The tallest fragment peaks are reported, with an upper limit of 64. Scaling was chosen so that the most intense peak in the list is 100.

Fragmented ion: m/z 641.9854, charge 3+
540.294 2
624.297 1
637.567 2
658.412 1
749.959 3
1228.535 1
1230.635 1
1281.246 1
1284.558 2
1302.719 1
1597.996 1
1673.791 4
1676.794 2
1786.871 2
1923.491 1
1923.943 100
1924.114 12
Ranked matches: {"HLWK[+86.0368]C[+57.0215]AVEHHAFFR": "35%"}
Assigned peaks:
y4 540.294
b9++ 624.297
y12 1673.791
y13 1786.871
p 1923.943

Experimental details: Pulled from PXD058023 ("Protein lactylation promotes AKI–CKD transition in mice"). The sample was obtained from Mus musculus. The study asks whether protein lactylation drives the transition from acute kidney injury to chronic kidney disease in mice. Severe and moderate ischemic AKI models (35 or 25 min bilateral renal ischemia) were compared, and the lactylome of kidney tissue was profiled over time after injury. Digested with trypsin. Acquisition was done on timsTOF Pro. Charge deconvolution was applied to those fragments whose charge was readable.